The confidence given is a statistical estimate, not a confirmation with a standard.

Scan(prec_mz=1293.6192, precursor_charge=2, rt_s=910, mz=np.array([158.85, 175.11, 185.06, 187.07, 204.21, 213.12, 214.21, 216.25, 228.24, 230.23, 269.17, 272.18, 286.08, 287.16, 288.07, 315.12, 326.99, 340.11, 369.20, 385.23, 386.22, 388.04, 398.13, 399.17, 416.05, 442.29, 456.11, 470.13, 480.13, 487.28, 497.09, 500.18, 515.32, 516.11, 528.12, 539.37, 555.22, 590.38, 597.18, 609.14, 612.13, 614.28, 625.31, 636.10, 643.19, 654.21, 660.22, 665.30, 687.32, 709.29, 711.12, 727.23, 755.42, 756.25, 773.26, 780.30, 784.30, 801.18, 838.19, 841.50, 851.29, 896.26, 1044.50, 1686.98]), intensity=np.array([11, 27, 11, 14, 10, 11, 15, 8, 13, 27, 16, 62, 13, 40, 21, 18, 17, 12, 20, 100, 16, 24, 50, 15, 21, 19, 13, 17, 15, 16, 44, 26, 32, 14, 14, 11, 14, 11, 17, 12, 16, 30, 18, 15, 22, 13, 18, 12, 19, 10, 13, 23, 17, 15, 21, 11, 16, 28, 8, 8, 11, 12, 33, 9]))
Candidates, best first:
1. TGAGEVNGDVGDEDLLPGYLNDIPR | 99%
Modifications: none
Elemental formula: C110H172N30O42
Theoretical neutral mass: 2585.2245 Da
Precursor error: -0.3 ppm
Share of listed intensity explained: 58%
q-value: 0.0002
Order not fixed by the main ion series: T1-G2, N7-D9, G11-L16, P17-Y19
Explained peaks:
* 385.23 = y3
* 272.18 = y2
* 398.13 = b5-H2O
* 497.09 = b6-H2O
* 287.16 = b4
* 1044.50 = y9
* 515.32 = b6
* 614.28 = y5
* 801.18 = b9
* 230.23 = b3
* 175.11 = y1
* 500.18 = y4
* 388.04 = a5
* 727.23 = y6
* 416.05 = b5
* 773.26 = a9
* 597.18 = y5-NH3
* 784.30 = b9-NH3
* 487.28 = a6
* 612.13 = b7-NH3
* 386.22 = y3 13C
* 269.17 = b4-H2O
* 399.17 = b5-H2O 13C
* 158.85 = b2
* 709.29 = y6-H2O
* 1686.98 = y15

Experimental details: Spectral libraries for DIA and PRM assays of viral proteins were also generated. Cell lysates digested, fractionated, analysed by LC-MS/MS on an Orbitrap Fusion Lumos. Enzymatic digestion was performed using trypsin. Mass spectrometer used: Orbitrap Fusion Lumos. Fragment masses are of low resolution, good to about 0.5 m/z.